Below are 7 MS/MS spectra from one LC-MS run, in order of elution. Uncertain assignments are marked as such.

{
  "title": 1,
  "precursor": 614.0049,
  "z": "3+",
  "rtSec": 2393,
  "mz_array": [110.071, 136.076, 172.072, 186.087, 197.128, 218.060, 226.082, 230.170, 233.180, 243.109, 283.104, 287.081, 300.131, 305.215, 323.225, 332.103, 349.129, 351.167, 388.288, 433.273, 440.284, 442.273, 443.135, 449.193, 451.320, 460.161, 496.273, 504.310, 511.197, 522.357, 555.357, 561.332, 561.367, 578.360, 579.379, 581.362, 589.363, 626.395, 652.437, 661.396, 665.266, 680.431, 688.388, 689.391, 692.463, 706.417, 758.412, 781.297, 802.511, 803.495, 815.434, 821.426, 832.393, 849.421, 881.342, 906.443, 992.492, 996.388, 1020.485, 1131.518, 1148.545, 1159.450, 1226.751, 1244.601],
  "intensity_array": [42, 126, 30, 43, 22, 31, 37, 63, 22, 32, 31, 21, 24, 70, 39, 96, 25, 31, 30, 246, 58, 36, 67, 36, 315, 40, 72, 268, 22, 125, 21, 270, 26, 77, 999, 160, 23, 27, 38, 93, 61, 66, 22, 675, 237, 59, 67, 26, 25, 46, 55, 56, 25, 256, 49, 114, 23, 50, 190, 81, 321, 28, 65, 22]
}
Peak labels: 451.320 y1, 522.357 y2, 579.379 y3, 692.463 y4, 433.273 b1, 504.310 b2, 561.332 b3, 689.391 b4, 849.421 b5, 906.443 b6, 1020.485 b7, 1148.545 b8, 561.367 y3-H2O, 803.495 y5-NH3, 832.393 b5-NH3, 1131.518 b8-NH3, 1244.601 b9-NH3, 661.396 a4, 821.426 a5, 992.492 a7, 172.072 internal GN, 186.087 internal GQ, 218.060 internal C[Carbamidomethyl]G, 243.109 internal NQ, 300.131 internal GNQ, 332.103 internal C[Carbamidomethyl]GN, 460.161 internal QC[Carbamidomethyl]GN, 305.215 whole tag
Ranked matches:
- [TMTpro]-QAGQC[Carbamidomethyl]GNQIGAK[TMTpro] | 99%
Molecular formula: C64[13C]14H132N20[15N]4O24S | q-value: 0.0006 | Measured neutral mass: 1838.993 Da | Peptide ends: one end was not made by the enzyme

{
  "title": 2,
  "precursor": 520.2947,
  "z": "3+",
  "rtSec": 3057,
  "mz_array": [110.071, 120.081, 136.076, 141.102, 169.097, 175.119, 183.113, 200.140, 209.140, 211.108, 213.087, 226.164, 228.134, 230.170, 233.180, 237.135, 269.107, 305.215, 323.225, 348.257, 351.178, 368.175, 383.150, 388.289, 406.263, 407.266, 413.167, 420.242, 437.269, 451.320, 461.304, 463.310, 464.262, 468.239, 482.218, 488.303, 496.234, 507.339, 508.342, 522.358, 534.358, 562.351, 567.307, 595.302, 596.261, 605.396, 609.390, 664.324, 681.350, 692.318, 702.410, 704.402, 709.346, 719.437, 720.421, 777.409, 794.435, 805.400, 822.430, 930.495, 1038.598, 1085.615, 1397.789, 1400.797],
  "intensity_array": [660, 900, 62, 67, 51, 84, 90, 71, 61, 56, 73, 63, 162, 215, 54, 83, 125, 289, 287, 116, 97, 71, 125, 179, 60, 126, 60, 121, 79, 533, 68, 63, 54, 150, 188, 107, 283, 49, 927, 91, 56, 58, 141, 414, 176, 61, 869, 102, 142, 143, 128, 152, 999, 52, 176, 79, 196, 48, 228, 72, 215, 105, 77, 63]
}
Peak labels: 451.320 y1, 226.164 y1 2+, 508.342 y2, 609.390 y3, 228.134 b2, 496.234 b4, 595.302 b5, 709.346 b6, 822.430 b7, 719.437 y4-H2O, 720.421 y4-NH3, 211.108 b2-NH3, 692.318 b6-NH3, 805.400 b7-NH3, 200.140 a2, 468.239 a4, 567.307 a5, 681.350 a6, 794.435 a7, 209.140 internal HV-CO, 237.135 internal HV, 269.107 internal MH, 351.178 internal HVN, 368.175 internal MHV, 383.150 internal NMH, 464.262 internal HVNI, 482.218 internal NMHV, 110.071 immonium H, 305.215 whole tag
Ranked matches:
- LNMHVNIQTGK[TMTpro] | 99%
Molecular formula: C61[13C]7H116N18[15N]2O19S | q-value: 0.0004 | Source protein: Amyloid beta precursor like protein 2 (Aplp2, P15943) | Protein positions: 59-69 | Measured neutral mass: 1557.862 Da

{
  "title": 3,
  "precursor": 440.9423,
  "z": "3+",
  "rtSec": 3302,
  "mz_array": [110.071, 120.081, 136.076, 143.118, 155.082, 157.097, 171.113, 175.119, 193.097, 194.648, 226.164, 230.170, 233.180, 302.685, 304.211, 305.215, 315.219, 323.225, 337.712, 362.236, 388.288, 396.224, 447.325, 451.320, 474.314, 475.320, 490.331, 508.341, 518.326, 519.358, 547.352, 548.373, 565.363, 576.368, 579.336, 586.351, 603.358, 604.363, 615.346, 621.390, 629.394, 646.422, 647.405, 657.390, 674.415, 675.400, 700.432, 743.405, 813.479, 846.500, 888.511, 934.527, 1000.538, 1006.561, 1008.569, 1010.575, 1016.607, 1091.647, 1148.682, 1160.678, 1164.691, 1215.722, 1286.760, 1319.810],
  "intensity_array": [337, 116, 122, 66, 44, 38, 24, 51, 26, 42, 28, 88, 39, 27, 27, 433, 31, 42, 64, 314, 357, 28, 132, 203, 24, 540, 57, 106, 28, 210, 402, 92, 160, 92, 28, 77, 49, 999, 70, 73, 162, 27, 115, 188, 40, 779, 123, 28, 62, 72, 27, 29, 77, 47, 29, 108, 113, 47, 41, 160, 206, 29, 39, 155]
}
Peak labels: nothing assigned
Ranked matches: unidentified
Measured neutral mass: 1319.805 Da

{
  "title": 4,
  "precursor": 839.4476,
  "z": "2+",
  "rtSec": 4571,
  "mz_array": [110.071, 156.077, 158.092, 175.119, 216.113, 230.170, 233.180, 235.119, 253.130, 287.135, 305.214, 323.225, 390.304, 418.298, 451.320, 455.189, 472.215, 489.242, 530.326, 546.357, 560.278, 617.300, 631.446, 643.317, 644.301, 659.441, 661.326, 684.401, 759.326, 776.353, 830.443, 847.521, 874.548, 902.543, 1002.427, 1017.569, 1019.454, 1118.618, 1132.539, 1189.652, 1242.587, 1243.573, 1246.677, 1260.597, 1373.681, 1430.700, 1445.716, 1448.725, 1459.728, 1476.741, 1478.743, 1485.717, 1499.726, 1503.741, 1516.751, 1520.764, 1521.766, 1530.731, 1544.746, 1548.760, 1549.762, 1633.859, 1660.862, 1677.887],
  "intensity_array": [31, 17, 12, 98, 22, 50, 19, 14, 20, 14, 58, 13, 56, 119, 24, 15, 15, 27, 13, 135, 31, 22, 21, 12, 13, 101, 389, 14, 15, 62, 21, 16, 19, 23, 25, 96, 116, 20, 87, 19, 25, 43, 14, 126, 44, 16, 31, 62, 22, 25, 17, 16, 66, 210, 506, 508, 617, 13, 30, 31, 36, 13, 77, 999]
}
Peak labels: nothing assigned
Ranked matches: unidentified
Measured neutral mass: 1676.881 Da

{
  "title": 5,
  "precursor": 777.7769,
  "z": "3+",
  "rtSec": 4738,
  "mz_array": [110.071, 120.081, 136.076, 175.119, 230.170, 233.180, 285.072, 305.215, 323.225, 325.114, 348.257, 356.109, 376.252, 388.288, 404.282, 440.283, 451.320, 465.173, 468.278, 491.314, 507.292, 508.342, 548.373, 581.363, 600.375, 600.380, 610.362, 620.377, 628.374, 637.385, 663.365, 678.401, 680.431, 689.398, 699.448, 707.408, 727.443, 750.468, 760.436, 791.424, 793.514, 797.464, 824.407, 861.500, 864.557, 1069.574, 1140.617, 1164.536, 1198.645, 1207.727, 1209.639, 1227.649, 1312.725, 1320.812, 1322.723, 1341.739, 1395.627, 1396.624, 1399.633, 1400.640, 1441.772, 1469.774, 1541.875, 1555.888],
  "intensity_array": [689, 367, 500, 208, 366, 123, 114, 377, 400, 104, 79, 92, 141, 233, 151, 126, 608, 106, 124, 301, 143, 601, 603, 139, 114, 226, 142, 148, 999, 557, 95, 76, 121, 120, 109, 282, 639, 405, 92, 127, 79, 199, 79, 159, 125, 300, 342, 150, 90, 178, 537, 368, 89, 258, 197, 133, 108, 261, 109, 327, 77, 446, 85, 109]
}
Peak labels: 451.320 y1, 508.342 y2, 637.385 y3, 750.468 y4, 689.398 y11 2+, 404.282 b1, 491.314 b2, 628.374 b3, 727.443 b4, 791.424 b14 2+, 610.362 b3-H2O, 600.380 a3, 699.448 a4, 110.071 immonium H, 305.215 whole tag
Ranked matches:
- [TMTpro]-VSHVST[Dehydrated]GGGASLELLEGK[TMTpro] | 35%
- [TMTpro]-VSHVS[Dehydrated]TGGGASLELLEGK[TMTpro] | 20%
- [TMTpro]-VSHVSTGGGAS[Dehydrated]LELLEGK[TMTpro] | 15%
- [TMTpro]-VSHVSTGGGASLE[Dehydrated]LLEGK[TMTpro] | 15%
The fragments leave the site open.
Measured neutral mass: 2330.309 Da

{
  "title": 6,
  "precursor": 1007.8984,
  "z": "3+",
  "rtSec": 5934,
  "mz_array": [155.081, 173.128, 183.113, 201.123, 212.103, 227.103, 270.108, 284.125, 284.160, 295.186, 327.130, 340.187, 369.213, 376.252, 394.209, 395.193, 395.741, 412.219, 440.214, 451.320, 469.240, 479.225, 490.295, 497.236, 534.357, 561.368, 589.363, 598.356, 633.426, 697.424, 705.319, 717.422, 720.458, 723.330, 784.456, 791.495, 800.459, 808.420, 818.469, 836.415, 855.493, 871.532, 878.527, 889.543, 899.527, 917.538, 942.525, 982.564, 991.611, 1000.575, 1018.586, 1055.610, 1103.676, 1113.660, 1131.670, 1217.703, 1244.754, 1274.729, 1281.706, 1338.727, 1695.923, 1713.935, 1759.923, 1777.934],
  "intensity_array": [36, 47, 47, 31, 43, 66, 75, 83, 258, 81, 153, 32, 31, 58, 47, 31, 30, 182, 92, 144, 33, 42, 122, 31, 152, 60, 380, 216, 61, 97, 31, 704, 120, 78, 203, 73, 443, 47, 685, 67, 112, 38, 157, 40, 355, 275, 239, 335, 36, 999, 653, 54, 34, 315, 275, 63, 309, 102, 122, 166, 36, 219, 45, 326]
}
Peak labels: 451.320 y1, 598.356 y2, 697.424 y3, 784.456 y4, 855.493 y5, 942.525 y6, 1055.610 y7, 1281.706 y9, 1338.727 y10, 1777.934 y15, 376.252 b1, 490.295 b3, 589.363 b4, 717.422 b5, 818.469 b6, 917.538 b7, 1018.586 b8, 1131.670 b9, 1244.754 b10, 534.357 y2-CH4SO, 633.426 y3-CH4SO, 720.458 y4-CH4SO, 791.495 y5-CH4SO, 878.527 y6-CH4SO, 991.611 y7-CH4SO, 1217.703 y9-CH4SO, 1274.729 y10-CH4SO, 1713.935 y15-CH4SO, 1759.923 y15-H2O, 800.459 b6-H2O, 899.527 b7-H2O, 1000.575 b8-H2O, 1113.660 b9-H2O, 561.368 a4, 889.543 a7, 1103.676 a9, 155.081 internal PG, 173.128 internal TV-CO, 183.113 internal TV-H2O, 201.123 internal TV, 227.103 internal PE, 270.108 internal PGD, 284.125 internal GPE, 327.130 internal PGDG, 340.187 internal PEI, 440.214 internal PGDGI, 497.236 internal PGDGIG
Ranked matches:
- [TMTpro]-AGGVQTVTLIPGDGIGPEISASVM[Oxidation]K[TMTpro] | 99%
Molecular formula: C120[13C]14H227N29[15N]4O42S | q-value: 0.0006 | Source protein: Isocitrate dehydrogenase [NAD] subunit alpha, mitochondrial (Idh3a, Q99NA5) | Protein positions: 28-52 | Measured neutral mass: 3020.673 Da | Peptide ends: one end was not made by the enzyme

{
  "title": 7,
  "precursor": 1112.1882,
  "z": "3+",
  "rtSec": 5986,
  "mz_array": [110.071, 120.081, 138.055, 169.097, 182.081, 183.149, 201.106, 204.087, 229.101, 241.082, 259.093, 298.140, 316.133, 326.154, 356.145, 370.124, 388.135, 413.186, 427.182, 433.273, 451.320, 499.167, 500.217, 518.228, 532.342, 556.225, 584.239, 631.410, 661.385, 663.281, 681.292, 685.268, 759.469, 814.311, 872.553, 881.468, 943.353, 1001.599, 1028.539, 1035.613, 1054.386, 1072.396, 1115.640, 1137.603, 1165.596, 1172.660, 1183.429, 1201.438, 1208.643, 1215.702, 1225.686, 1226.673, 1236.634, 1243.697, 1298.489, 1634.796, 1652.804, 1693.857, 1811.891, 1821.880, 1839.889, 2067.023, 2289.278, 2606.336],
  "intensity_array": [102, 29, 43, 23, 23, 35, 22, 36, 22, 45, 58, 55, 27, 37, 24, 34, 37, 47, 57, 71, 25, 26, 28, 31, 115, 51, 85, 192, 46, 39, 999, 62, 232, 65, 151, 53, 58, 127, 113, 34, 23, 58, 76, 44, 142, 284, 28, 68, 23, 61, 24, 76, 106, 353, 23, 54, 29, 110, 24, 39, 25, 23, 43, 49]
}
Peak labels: 182.081 y1, 356.145 y3, 584.239 y5, 681.292 y6, 433.273 b1, 532.342 b2, 631.410 b3, 759.469 b4, 872.553 b5, 1001.599 b6, 1115.640 b7, 1172.660 b8, 1243.697 b9, 663.281 y6-H2O, 1225.686 b9-H2O, 1226.673 b9-NH3, 1215.702 a9, 169.097 internal AP, 201.106 internal PM-CO, 229.101 internal PM, 241.082 internal EE-H2O, 259.093 internal EE, 298.140 internal PAE, 316.133 internal PMS, 326.154 internal PPM, 370.124 internal EEE-H2O, 388.135 internal EEE, 413.186 internal PPMS, 427.182 internal PAEE, 500.217 internal PPMSS, 556.225 internal PAEEE, 685.268 internal PAEEEE
Ranked matches:
- [TMTpro]-QVVQLENGAPAEEEEEEEEPIPPMSSY | 99%
Molecular formula: C137[13C]7H221N31[15N]2O55S | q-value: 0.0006 | Source protein: AP-3 complex subunit delta-1 (Ap3d1, F7F0K5) | Protein positions: 947-973 | Measured neutral mass: 3333.543 Da | Peptide ends: one end was not made by the enzyme

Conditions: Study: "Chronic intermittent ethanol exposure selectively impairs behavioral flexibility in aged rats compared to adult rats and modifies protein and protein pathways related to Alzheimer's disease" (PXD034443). This sample is of Rattus norvegicus origin. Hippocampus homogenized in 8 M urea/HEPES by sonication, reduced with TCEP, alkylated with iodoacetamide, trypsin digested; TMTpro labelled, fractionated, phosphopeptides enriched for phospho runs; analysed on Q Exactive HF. Conditions of this sample: material: hippocampus; time: young adult (8 weeks old at start); tmt mix: ethanol gavage and water gavage rats; fraction: 4. The sample was digested using trypsin. The instrument was Q Exactive HF.